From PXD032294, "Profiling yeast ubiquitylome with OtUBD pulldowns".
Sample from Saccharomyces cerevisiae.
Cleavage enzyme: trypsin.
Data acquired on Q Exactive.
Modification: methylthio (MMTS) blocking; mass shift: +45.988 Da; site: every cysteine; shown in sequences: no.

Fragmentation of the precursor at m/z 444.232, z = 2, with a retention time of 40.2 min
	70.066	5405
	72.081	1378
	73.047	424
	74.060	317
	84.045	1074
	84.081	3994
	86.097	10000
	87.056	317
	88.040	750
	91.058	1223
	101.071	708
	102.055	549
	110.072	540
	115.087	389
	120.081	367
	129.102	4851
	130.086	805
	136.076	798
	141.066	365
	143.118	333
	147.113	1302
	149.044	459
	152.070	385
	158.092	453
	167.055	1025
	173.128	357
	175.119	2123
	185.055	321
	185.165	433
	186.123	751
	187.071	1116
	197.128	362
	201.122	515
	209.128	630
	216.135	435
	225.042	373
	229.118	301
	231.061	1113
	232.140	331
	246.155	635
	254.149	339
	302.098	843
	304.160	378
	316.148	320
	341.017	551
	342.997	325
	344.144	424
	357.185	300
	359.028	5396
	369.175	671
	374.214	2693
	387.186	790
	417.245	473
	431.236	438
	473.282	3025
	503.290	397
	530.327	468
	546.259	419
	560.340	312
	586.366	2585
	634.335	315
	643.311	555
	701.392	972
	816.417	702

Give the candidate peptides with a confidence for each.
AN[+0.9840]DLVQAR
Estimated confidence: 0.99
Close rivals: none

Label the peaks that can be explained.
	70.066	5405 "none"
	72.081	1378 "imm. V"
	73.047	424 "none"
	74.060	317 "none"
	84.045	1074 "imm. Q-NH3"
	84.081	3994 "none"
	86.097	10000 "imm. L/I"
	87.056	317 "none"
	88.040	750 "imm. D"
	91.058	1223 "none"
	101.071	708 "imm. Q"
	102.055	549 "none"
	110.072	540 "none"
	115.087	389 "none"
	120.081	367 "none"
	129.102	4851 "none"
	130.086	805 "none"
	136.076	798 "none"
	141.066	365 "none"
	143.118	333 "none"
	147.113	1302 "none"
	149.044	459 "none"
	152.070	385 "none"
	158.092	453 "y1-NH3"
	167.055	1025 "none"
	173.128	357 "none"
	175.119	2123 "y1"
	185.055	321 "none"
	185.165	433 "none"
	186.123	751 "none"
	187.071	1116 "b2"
	197.128	362 "none"
	201.122	515 "none"
	209.128	630 "none"
	216.135	435 "none"
	225.042	373 "none"
	229.118	301 "none"
	231.061	1113 "none"
	232.140	331 "none"
	246.155	635 "y2"
	254.149	339 "none"
	302.098	843 "b3"
	304.160	378 "none"
	316.148	320 "none"
	341.017	551 "none"
	342.997	325 "none"
	344.144	424 "int. N[+0.9840]DL"
	357.185	300 "y3-NH3"
	359.028	5396 "none"
	369.175	671 "none"
	374.214	2693 "y3"
	387.186	790 "none"
	417.245	473 "none"
	431.236	438 "none"
	473.282	3025 "y4"
	503.290	397 "none"
	530.327	468 "none"
	546.259	419 "none"
	560.340	312 "none"
	586.366	2585 "y5"
	634.335	315 "none"
	643.311	555 "none"
	701.392	972 "y6"
	816.417	702 "y7"

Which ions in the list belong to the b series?
b2 and b3.